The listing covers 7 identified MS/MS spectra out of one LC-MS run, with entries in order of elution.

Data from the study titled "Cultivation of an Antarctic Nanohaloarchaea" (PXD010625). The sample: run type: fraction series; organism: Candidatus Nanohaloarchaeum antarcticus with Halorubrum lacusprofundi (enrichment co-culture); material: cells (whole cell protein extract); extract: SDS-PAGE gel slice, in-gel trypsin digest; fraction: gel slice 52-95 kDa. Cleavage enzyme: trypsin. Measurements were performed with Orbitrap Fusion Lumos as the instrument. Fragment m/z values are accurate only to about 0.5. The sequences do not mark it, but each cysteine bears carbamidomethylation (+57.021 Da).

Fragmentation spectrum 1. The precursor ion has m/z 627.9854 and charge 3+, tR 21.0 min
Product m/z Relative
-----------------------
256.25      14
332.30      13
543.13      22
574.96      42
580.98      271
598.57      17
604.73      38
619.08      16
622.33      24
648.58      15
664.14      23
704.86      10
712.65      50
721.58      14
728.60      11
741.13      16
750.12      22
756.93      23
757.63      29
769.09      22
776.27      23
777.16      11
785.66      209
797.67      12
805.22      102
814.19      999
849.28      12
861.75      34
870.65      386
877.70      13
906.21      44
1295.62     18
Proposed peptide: AALGGGEDRIESQHEKGK
Conf.: 99%
Explained intensity: 82%
What each peak is: 543.13 y15³⁺, 580.98 y16³⁺, 622.33 prec-H2O³⁺, 664.14 y11²⁺, 756.93 y13²⁺, 785.66 y14²⁺, 805.22 y15-H2O²⁺, 814.19 y15²⁺, 870.65 y16²⁺, 906.21 y17²⁺

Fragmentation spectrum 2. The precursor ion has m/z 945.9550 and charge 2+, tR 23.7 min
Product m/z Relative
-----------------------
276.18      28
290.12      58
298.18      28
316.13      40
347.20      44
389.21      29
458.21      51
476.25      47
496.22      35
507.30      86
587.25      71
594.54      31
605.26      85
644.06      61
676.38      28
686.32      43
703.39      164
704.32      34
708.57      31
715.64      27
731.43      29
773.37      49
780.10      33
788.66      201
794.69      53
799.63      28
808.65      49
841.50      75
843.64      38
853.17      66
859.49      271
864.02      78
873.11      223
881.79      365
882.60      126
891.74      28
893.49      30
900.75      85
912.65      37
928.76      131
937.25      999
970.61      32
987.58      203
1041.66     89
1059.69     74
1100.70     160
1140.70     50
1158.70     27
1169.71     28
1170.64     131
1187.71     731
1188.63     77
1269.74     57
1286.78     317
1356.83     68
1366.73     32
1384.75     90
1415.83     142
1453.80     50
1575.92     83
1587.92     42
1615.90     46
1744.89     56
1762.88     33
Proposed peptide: EGECEVSLKRPVCAEK
Conf.: 99%
Explained intensity: 77%
What each peak is: 276.18 y2, 298.18 b3-H2O, 316.13 b3, 347.20 y3, 458.21 b4-H2O, 476.25 b4, 507.30 y4, 587.25 b5-H2O, 594.54 y10²⁺, 605.26 b5, 644.06 y11²⁺, 676.38 a6, 686.32 b6-H2O, 703.39 y6, 704.32 b6, 708.57 y12²⁺, 773.37 b7-H2O, 788.66 y13²⁺, 841.50 y7-H2O, 853.17 y14²⁺, 859.49 y7, 881.79 y15²⁺, 937.25 prec-H2O²⁺, 970.61 y8-NH3, 987.58 y8, 1100.70 y9, 1169.71 y10-H2O, 1170.64 b10-H2O, 1187.71 y10, 1188.63 b10, 1269.74 y11-NH3, 1286.78 y11, 1356.83 a12, 1366.73 b12-H2O, 1384.75 b12, 1415.83 y12, 1575.92 y13, 1587.92 a14, 1615.90 b14

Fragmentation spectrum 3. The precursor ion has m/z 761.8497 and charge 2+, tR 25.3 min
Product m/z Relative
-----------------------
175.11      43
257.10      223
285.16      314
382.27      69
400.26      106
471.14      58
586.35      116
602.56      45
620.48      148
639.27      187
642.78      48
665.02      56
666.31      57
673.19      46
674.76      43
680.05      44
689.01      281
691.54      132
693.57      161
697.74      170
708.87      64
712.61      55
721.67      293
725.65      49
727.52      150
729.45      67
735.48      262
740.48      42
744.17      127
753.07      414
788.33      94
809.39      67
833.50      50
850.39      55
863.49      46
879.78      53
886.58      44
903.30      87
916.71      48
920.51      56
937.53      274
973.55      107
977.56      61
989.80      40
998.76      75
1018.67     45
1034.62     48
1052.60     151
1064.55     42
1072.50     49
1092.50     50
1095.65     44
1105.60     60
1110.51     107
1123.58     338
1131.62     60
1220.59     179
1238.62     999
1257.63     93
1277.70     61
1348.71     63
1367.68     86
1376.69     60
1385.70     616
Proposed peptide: HFDADSDDRFAVK
Conf.: 99%
Explained intensity: 69%
What each peak is: 257.10 a2, 285.16 b2, 382.27 b3-H2O, 400.26 b3, 471.14 b4, 586.35 b5, 620.48 y5, 639.27 b11²⁺, 673.19 b6, 689.01 b12²⁺, 693.57 y12²⁺, 735.48 y6, 753.07 prec-H2O²⁺, 788.33 b7, 833.50 y7-NH3, 850.39 y7, 903.30 b8, 920.51 y8-NH3, 937.53 y8, 1034.62 y9-H2O, 1052.60 y9, 1105.60 y10-H2O, 1123.58 y10, 1220.59 y11-H2O, 1238.62 y11, 1277.70 b11, 1348.71 a12, 1367.68 y12-H2O, 1376.69 b12, 1385.70 y12

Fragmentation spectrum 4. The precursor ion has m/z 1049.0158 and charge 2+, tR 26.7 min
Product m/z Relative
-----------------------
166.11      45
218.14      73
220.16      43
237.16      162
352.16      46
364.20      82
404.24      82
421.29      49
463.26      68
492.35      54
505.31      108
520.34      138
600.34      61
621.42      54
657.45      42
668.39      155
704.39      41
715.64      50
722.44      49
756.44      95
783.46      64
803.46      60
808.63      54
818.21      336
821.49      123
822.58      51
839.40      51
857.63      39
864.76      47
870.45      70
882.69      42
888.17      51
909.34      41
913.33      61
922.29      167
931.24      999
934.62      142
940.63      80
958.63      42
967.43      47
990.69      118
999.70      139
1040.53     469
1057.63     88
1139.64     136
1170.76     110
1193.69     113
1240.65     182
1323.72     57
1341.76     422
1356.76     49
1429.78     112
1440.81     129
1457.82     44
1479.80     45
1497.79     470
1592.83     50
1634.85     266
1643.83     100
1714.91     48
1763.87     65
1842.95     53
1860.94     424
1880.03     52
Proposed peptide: VHPEHGVTTVLGSDYTGEAK
Conf.: 99%
Explained intensity: 79%
What each peak is: 218.14 y2, 220.16 b2-NH3, 237.16 b2, 404.24 y4, 463.26 b4, 505.31 y5, 600.34 b5, 657.45 b6, 668.39 y6, 756.44 b7, 783.46 y7, 818.21 y16²⁺, 839.40 b8-H2O, 857.63 b8, 870.45 y8, 882.69 y17²⁺, 922.29 y18-H2O²⁺, 931.24 y18²⁺, 940.63 b18²⁺ or b9-H2O, 958.63 b9, 990.69 y19-H2O²⁺, 999.70 y19²⁺, 1040.53 y10, 1057.63 b10, 1139.64 y11, 1170.76 b11, 1240.65 y12, 1323.72 y13-H2O, 1341.76 y13, 1429.78 b14, 1440.81 y14, 1479.80 y15-H2O, 1497.79 y15, 1592.83 b15, 1634.85 y16, 1763.87 y17, 1842.95 y18-H2O, 1860.94 y18, 1880.03 b18

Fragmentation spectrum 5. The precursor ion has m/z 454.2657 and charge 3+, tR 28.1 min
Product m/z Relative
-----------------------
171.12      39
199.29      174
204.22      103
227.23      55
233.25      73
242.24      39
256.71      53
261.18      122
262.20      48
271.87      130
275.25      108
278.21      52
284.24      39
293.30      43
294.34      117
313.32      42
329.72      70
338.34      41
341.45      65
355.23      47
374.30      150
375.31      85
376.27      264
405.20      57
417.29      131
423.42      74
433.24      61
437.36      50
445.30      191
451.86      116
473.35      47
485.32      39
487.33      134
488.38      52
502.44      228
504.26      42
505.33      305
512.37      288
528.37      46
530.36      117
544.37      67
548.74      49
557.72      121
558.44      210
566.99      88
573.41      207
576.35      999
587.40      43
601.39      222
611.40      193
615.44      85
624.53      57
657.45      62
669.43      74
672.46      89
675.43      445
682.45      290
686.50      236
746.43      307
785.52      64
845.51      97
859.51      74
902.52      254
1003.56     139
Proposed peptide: IKPYIAVAETAGK
Conf.: 99%
Explained intensity: 44%
What each peak is: 204.22 y2, 242.24 b2, 275.25 y3, 338.34 y7²⁺, 376.27 y4, 485.32 b4-NH3, 487.33 y5-H2O, 502.44 b4, 505.33 y5, 576.35 y6, 587.40 a5, 615.44 b5, 624.53 y12²⁺, 657.45 y7-H2O, 669.43 b6-NH3, 675.43 y7, 686.50 b6, 746.43 y8, 785.52 b7, 859.51 y9

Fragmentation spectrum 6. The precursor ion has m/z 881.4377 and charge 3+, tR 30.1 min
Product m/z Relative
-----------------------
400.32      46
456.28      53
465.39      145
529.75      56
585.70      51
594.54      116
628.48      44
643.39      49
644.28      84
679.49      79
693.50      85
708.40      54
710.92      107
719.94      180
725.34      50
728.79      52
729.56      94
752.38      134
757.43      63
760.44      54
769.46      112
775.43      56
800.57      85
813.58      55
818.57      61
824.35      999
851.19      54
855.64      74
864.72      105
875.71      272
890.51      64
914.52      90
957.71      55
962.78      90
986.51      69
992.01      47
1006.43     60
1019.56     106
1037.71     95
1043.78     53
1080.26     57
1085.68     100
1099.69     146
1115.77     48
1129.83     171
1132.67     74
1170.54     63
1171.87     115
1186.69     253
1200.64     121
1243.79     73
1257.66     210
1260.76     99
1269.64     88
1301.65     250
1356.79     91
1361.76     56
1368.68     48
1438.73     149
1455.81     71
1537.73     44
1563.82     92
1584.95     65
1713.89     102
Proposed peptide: GDSEIRRDEEVVASGQNACIALPR
Conf.: 99%
Explained intensity: 56%
What each peak is: 456.28 y4, 465.39 b8²⁺, 529.75 b9²⁺, 594.54 b10²⁺, 644.28 b11²⁺, 693.50 b12²⁺, 729.56 y6, 752.38 y20³⁺, 800.57 y7, 824.35 y22³⁺, 875.71 prec-H2O³⁺, 914.52 y8, 957.71 b18²⁺, 1037.71 b19²⁺, 1099.69 y10, 1129.83 b21²⁺, 1170.54 b10-NH3, 1186.69 y11, 1257.66 y12, 1269.64 b11-NH3, 1356.79 y13, 1368.68 b12-NH3, 1438.73 b13-H2O or y14-NH3, 1455.81 y14, 1584.95 y15, 1713.89 y16

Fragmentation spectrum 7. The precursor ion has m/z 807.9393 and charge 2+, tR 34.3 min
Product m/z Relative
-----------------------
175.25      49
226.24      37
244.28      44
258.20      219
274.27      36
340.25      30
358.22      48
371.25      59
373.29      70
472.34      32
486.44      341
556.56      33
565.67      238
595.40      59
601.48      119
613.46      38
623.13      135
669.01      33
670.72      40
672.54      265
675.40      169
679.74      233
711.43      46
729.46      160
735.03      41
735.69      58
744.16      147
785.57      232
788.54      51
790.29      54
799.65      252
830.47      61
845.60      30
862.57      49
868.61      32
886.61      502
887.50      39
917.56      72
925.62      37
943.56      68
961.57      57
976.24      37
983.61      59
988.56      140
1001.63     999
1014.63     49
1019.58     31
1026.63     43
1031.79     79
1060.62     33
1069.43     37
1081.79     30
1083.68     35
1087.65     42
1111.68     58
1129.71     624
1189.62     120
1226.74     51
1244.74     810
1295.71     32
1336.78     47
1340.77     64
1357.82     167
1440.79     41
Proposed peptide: GAELDKDTLADLVVR
Conf.: 99%
Explained intensity: 75%
What each peak is: 175.25 y1, 258.20 b3, 274.27 y2, 371.25 b4, 373.29 y3, 486.44 y4, 565.67 y10²⁺ or b11²⁺, 601.48 y5, 623.13 y11²⁺, 672.54 y6, 679.74 y12²⁺, 711.43 b7-H2O, 729.46 b7, 744.16 y13²⁺, 785.57 y7, 830.47 b8, 868.61 y8-H2O, 886.61 y8, 887.50 y8 13C, 925.62 b9-H2O, 943.56 b9, 983.61 y9-H2O, 1001.63 y9, 1014.63 b10, 1129.71 y10, 1226.74 y11-H2O, 1244.74 y11, 1340.77 y12-NH3, 1357.82 y12, 1440.79 b14